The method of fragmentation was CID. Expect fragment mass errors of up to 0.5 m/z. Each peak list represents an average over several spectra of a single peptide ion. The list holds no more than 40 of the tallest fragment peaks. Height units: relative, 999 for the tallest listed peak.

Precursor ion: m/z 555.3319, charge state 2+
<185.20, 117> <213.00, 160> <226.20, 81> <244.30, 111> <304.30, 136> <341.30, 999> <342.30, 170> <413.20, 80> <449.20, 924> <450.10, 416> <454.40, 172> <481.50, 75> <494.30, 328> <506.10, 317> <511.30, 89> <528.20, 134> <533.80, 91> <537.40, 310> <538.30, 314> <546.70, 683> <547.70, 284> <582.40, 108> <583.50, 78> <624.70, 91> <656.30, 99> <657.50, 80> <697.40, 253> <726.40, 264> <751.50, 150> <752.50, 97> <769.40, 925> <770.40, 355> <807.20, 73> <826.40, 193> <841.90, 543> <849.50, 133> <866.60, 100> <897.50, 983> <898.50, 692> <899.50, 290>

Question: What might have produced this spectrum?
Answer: VIAEDKLPPK
Confidence: high
Lower-ranked matches: -

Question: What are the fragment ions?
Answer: a2 = 185.20; b2 = 213.00; y2-H2O = 226.20; y2 = 244.30; y3 = 341.30; b4 = 413.20; y8++ = 449.20; y4 = 454.40; y9++ = 506.10; b5 = 528.20; precursor-H2O++ = 546.70; y5 = 582.40; b6 = 656.30; y6 = 697.40; b7-H2O = 751.50; b7 = 769.40; b7 isotope = 770.40; y7 = 826.40; b8-NH3 = 849.50; b8 = 866.60; y8 = 897.50; y8 isotope = 898.50

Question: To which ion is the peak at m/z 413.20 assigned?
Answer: m/z 413.20 is due to b4, that is, the first 4 residues (VIAE), charge 1+.

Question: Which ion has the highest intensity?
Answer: m/z 341.30 is y3: the last 3 residues (PPK), charge 1+.

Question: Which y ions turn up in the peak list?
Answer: y2, y3, y4, y5, y6, y7, y8 and y9.